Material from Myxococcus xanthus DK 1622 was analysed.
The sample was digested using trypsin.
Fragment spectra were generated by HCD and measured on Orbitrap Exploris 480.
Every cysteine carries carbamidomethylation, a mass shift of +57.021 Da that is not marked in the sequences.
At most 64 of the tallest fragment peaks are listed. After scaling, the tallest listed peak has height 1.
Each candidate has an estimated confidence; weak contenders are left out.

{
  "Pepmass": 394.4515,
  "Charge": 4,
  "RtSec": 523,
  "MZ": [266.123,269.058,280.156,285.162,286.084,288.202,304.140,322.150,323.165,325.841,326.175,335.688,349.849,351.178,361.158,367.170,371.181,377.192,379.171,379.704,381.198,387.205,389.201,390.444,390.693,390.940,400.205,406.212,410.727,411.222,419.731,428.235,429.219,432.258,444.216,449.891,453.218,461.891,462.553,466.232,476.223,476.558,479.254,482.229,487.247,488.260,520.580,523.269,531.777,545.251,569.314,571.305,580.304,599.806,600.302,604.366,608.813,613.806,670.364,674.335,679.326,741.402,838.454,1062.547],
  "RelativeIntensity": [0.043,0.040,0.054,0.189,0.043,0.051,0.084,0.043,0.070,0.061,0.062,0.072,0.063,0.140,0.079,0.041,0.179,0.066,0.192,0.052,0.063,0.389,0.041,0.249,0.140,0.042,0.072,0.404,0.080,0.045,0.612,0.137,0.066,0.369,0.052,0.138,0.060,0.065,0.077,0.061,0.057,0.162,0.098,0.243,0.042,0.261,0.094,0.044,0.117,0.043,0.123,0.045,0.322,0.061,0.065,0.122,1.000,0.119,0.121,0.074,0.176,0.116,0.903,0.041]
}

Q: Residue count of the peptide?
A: Residue count: 15.

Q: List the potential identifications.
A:
- INMGPSHPATHGTVR: 0.99

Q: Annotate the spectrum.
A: 280.156 -> y8^3, 285.162 -> y5^2, 304.140 -> internal PSH-H2O, 322.150 -> internal PSH, 325.841 -> y9^3, 326.175 -> y9^3 13C, 335.688 -> y6^2, 367.170 -> internal ATHG, 379.171 -> internal GPSH, 387.205 -> y11^3, 406.212 -> y12^3, 410.727 -> y8-H2O^2, 411.222 -> y8-NH3^2, 419.731 -> y8^2, 432.258 -> y4, 444.216 -> b9-H2O^2, 449.891 -> y13^3, 453.218 -> b9^2, 479.254 -> y9-H2O^2, 488.260 -> y9^2, 531.777 -> y10^2, 569.314 -> y5, 580.304 -> y11^2, 599.806 -> y12-H2O^2, 600.302 -> y12-NH3^2, 608.813 -> y12^2, 670.364 -> y6, 674.335 -> y13^2, 741.402 -> y7, 838.454 -> y8, 1062.547 -> y10

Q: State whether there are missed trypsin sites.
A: None were missed.

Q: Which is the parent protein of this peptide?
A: NADH-quinone oxidoreductase subunit D (nuoD, Q1D8S7), residues 34 to 48.